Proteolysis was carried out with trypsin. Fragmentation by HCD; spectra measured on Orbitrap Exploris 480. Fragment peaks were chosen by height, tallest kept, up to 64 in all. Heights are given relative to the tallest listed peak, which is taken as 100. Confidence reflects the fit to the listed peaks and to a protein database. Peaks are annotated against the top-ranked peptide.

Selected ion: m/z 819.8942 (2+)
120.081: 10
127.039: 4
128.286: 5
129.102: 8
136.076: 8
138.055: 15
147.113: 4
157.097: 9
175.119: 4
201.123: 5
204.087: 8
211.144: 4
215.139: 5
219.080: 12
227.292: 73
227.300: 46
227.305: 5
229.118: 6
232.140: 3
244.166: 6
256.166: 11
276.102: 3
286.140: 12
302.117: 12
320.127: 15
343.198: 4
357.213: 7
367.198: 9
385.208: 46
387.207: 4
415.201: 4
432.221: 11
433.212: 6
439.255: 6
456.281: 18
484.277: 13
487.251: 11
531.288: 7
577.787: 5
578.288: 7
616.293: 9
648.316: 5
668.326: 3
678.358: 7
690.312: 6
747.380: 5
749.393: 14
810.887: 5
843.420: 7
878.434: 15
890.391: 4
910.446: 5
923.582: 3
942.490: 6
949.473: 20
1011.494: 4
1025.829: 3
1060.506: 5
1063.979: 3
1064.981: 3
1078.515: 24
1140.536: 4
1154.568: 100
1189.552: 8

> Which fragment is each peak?
y10+ (1078.515) | y9+ (949.473) | b3+ (320.127) | y8+ (878.434) | y7+ (749.393) | b2+ (219.080) | b3-H2O+ (302.117) | y4+ (432.221) | Imm-F (120.081) | b11-H2O+ (1189.552) | y6+ (678.358) | y5+ (531.288) | b6+ (690.312) | b4+ (433.212) | y10-H2O+ (1060.506) | prec-H2O++ (810.887) | b4-H2O+ (415.201) | y1+ (175.119) | b8+ (890.391) | internal-TLQ (343.198)

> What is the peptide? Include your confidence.
AM(ox)TLQEAEAFVGAER
Certainty: secure

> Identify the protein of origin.
Plexin-B2 (PLXNB2, O15031), residues 1122 to 1136.

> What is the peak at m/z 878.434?
The signal at m/z 878.434 is annotated y8+: the last 8 residues (EAFVGAER), charge 1+.

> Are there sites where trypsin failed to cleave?
No, none.

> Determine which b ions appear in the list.
b2, b3, b4, b6 and b8.